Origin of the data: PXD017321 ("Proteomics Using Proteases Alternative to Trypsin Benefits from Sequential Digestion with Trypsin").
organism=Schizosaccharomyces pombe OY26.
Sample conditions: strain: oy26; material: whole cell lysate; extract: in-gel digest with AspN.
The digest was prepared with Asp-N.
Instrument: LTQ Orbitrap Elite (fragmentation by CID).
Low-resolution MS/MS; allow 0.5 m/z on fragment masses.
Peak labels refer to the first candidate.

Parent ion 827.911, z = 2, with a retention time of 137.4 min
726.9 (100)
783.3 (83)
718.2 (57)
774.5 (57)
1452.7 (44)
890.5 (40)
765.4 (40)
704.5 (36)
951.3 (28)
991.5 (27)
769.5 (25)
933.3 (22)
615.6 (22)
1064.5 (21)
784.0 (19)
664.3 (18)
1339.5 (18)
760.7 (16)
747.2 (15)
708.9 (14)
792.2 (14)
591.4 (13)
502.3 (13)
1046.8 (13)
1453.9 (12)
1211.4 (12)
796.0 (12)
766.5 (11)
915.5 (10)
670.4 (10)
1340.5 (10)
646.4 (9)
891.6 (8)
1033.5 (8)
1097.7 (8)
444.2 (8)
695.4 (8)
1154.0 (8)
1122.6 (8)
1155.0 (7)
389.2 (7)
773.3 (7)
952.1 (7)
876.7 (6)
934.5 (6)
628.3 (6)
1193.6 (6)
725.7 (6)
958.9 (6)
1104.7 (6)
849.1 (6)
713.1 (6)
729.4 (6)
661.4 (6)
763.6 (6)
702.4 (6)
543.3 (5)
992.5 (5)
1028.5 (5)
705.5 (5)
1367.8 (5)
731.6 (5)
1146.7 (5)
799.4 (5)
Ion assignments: 591.4 (y5), 704.5 (y6), 890.5 (y7), 991.5 (y8), 1122.6 (y9), 1367.8 (y12), 664.3 (b7), 765.4 (b8), 951.3 (b9), 1064.5 (b10), 1211.4 (b11), 1339.5 (b12), 1452.7 (b13), 1104.7 (y9-H2O), 747.2 (b8-H2O), 933.3 (b9-H2O), 705.5 (y6 iso1), 766.5 (b8 iso1), 891.6 (y7 iso1), 934.5 (b9-H2O iso1), 952.1 (b9 iso1), 992.5 (y8 iso1), 1340.5 (b12 iso1)
Hits:
- DATSSAMTWLFQLLA	firm
Modifications: none; Chemical formula: C75H115N17O23S; Intensity explained: 39%; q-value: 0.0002; Species: Schizosaccharomyces pombe; Order taken from the database: D1-T3, S4-A6, L14-A15